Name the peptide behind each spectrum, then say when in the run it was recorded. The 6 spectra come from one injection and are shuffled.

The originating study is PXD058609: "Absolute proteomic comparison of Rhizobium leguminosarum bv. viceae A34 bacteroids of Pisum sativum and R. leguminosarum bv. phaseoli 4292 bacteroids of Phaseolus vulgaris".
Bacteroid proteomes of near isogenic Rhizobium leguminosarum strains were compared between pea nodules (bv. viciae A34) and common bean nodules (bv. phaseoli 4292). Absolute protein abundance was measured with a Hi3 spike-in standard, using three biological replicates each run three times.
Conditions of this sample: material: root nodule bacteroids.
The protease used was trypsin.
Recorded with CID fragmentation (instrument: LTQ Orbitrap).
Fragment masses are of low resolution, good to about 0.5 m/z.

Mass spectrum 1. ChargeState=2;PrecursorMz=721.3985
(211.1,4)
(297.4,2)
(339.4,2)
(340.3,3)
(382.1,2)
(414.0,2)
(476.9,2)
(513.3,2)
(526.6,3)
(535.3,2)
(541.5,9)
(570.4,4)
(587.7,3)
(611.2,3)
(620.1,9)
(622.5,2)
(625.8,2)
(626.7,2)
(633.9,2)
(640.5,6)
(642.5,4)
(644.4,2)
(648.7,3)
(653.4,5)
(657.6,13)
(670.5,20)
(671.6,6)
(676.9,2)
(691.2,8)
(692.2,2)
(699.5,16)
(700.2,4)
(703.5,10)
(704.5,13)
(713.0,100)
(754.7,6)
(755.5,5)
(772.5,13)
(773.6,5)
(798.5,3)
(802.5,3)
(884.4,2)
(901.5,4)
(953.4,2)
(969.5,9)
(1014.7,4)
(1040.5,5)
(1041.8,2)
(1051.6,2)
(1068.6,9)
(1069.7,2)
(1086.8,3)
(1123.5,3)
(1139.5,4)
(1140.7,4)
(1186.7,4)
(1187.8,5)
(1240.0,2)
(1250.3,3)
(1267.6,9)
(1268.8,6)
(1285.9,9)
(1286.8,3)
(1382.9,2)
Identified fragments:
- y7+, 772.5
- y8+ +E, 901.5
- y9+ +L, 1014.7
- y11+ +TA, 1186.7
- y12+ +V, 1285.9
- b5+, 541.5
- b6+ +E, 670.5
- b7+ +Q, 798.5
- b9+ +GN, 969.5
- b10+ +V, 1068.6
- b3-H2O+, 339.4
- b3-NH3+, 340.3
- b6-NH3+, 653.4
- b10-NH3+, 1051.6
- a6+, 642.5
- b6+ iso1, 671.6
- y7+ iso1, 773.6
- b10+ iso1, 1069.7
- y12+ iso1, 1286.8
Putative peptide: RVTALEQGNVAQR
Estimated probability: 0.99
RT: 37.5 min

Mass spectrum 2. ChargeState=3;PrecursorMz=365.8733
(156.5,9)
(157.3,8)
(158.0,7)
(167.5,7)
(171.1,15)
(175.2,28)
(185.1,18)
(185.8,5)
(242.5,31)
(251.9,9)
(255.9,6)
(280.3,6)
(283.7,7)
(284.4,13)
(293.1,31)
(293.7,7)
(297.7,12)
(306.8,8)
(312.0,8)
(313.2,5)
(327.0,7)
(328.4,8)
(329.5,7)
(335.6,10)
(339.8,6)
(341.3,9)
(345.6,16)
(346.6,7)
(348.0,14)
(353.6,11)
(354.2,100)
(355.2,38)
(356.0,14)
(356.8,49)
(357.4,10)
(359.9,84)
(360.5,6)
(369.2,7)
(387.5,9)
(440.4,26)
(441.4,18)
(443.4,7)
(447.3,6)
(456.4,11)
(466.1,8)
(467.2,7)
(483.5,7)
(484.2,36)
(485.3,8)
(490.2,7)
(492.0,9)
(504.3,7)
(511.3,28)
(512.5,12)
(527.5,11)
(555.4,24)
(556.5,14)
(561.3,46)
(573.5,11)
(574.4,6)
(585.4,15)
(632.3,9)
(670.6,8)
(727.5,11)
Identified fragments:
- y1+ +R, 175.2
- y2+ +H, 312.0
- y3+ +G, 369.2
- y4+ +D, 484.2
- y5+ +T, 585.4
- y5++, 293.1
- y9++, 492.0
- b3+ +LRA, 341.3
- b3++, 171.1
- b4+ +V, 440.4
- b5+ +A, 511.3
- b6++ +T, 306.8
- b7+ +D, 727.5
- precursor-H2O+++, 359.9
- y4+ iso1, 485.3
- b5+ iso1, 512.5
Putative peptide: LRAVATDGHR
Estimated probability: 0.85
Competing matches: IRAVATDGHR (prob. 0.15)
RT: 25.8 min

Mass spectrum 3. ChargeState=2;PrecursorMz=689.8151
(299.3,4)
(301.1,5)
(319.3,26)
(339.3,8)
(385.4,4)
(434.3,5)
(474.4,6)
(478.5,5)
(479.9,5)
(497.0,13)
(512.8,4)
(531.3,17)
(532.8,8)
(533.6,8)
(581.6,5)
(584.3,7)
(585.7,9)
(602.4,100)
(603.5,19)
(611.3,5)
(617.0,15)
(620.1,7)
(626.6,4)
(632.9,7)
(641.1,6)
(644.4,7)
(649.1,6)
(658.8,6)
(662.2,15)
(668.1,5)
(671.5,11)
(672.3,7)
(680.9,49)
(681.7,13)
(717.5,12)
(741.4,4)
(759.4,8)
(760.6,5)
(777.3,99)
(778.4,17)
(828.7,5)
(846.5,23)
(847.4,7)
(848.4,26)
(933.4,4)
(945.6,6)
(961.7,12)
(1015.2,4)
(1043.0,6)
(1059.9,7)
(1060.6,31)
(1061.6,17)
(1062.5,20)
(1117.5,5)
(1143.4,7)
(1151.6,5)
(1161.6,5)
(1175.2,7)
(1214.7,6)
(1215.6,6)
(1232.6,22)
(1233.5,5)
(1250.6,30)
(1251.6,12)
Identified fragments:
- y3+ +TAK, 319.3
- y4+ +D, 434.3
- y5+ +P, 531.3
- y6+ +A, 602.4
- y7+ +D, 717.5
- y8+ +E, 846.5
- y9+ +D, 961.7
- y10+ +T, 1062.5
- y12+ +GM, 1250.6
- b6+, 662.2
- b7+ +D, 777.3
- b8+ +A, 848.4
- b9+ +P, 945.6
- b10+ +D, 1060.6
- b11+ +T, 1161.6
- b12+ +A, 1232.6
- y6-H2O+, 584.3
- b3-H2O+, 299.3
- b6-H2O+, 644.4
- b7-H2O+, 759.4
- b12-NH3+, 1215.6
- b12++ or y12-H2O++, 617.0
- precursor-H2O++, 680.9
- y6+ iso1, 603.5
- b7+ iso1, 778.4
- y8+ iso1, 847.4
- b10+ iso1, 1061.6
- b12+ iso1, 1233.5
- y12+ iso1, 1251.6
Putative peptide: KGMTDEDAPDTAK
Estimated probability: 0.99
RT: 28.9 min

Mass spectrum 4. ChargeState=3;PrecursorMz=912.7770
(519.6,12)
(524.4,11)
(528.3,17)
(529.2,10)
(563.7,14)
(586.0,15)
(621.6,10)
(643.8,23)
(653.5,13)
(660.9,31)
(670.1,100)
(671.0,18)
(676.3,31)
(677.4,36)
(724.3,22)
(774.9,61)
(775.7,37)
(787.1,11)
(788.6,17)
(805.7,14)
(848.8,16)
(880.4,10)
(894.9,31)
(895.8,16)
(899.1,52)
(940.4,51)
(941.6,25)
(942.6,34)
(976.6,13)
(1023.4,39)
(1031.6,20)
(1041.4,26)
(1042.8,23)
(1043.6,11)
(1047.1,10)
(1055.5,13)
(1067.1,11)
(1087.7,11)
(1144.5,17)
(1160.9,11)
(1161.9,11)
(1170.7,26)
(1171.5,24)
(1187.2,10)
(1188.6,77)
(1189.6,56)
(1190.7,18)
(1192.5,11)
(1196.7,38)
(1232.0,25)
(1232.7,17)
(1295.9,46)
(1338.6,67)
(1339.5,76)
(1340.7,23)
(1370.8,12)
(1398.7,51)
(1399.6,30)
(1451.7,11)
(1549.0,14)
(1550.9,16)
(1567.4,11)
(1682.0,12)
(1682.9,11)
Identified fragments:
- y6+, 677.4
- y8+ +HQ, 942.6
- y9+ +L, 1055.5
- y9++, 528.3
- y10+ +D, 1170.7
- y11++ +A, 621.6
- y12+ +P, 1338.6
- y12++, 670.1
- y13+ +L, 1451.7
- y14++ +P, 774.9
- y15++ +F, 848.8
- y16++ +T, 899.1
- y19++ +ATD, 1042.8
- b5+, 524.4
- b7+ +EA, 724.3
- b9+ +TD, 940.4
- b10+ +T, 1041.4
- b11+ +F, 1188.6
- b13+ +PL, 1398.7
- b23++, 1232.0
- b24++ +Q, 1295.9
- b22-H2O++, 1187.2
- y10++ or b11-H2O++, 586.0
- b11+ iso1, 1189.6
- b13+ iso1, 1399.6
Putative peptide: [Gln->pyro-Glu]-QAGRQEATDTFPLPADLHQAMEAQK
Estimated probability: 0.99
RT: 71.7 min

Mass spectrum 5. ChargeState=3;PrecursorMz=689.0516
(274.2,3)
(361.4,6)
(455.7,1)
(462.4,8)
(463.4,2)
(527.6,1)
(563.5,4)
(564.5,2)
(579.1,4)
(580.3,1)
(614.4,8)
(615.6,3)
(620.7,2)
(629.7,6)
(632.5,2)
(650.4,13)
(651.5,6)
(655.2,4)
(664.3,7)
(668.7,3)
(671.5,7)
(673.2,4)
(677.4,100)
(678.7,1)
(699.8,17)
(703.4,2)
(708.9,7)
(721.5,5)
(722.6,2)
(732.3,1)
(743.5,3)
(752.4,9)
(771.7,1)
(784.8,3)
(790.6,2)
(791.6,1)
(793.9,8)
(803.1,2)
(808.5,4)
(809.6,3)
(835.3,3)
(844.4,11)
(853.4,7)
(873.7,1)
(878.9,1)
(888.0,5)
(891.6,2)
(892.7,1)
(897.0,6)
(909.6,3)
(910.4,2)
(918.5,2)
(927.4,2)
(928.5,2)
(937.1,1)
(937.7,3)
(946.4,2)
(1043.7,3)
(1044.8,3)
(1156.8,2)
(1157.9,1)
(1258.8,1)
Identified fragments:
- y2+ +VR, 274.2
- y4+ +TS, 462.4
- y5+ +T, 563.5
- y6+ +S, 650.4
- y7+ +A, 721.5
- y8+ +S, 808.5
- y9+ +T, 909.6
- b9+, 1043.7
- b10+ +I, 1156.8
- b10++, 579.1
- b12++ +TS, 673.2
- y7-H2O+, 703.4
- b13-H2O++ or b13-NH3++, 699.8
- b14++ or y14-H2O++, 752.4
- b15-H2O++ or b15-NH3++, 793.9
- b16-H2O++ or b16-NH3++, 844.4
- y4+ iso1, 463.4
- y6+ iso1, 651.5
- y7+ iso1, 722.6
- y8+ iso1, 809.6
- y9+ iso1, 910.4
- b10+ iso1, 1157.9
Putative peptide: VLAFLRDVEITSASTTSVR
Estimated probability: 0.99
RT: 131.0 min

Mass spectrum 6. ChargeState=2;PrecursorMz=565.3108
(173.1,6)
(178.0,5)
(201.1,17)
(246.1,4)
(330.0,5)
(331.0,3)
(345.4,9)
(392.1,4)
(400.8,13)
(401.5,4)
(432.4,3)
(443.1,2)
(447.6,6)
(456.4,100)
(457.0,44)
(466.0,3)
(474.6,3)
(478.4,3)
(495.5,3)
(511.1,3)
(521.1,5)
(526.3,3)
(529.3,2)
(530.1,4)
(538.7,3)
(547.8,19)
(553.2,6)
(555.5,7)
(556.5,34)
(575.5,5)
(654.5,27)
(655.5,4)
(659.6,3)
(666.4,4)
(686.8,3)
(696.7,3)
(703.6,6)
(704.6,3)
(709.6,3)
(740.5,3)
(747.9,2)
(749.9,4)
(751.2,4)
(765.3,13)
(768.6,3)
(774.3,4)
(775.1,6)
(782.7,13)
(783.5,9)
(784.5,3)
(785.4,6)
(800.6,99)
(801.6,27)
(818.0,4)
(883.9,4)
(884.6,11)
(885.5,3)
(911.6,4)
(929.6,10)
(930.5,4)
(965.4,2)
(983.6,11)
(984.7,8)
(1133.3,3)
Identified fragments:
- y2+ +VK, 246.1
- y3+ +V, 345.4
- y5+ +TE, 575.5
- y6+ +K, 703.6
- y7+ +P, 800.6
- y7++, 400.8
- y8+ +E, 929.6
- b2+ +AE, 201.1
- b5+ +EPK, 555.5
- b7+ +TE, 785.4
- b8+ +V, 884.6
- b9+ +V, 983.6
- y7-H2O+, 782.7
- y8-H2O+, 911.6
- b9-H2O+, 965.4
- a2+, 173.1
- y4-H2O+ or y8-H2O++, 456.4
- precursor-H2O++, 556.5
- y6+ iso1, 704.6
- y7+ iso1, 801.6
- b8+ iso1, 885.5
- y8+ iso1, 930.5
- b9+ iso1, 984.7
Putative peptide: AEEPKTEVVK
Estimated probability: 0.99
RT: 29.6 min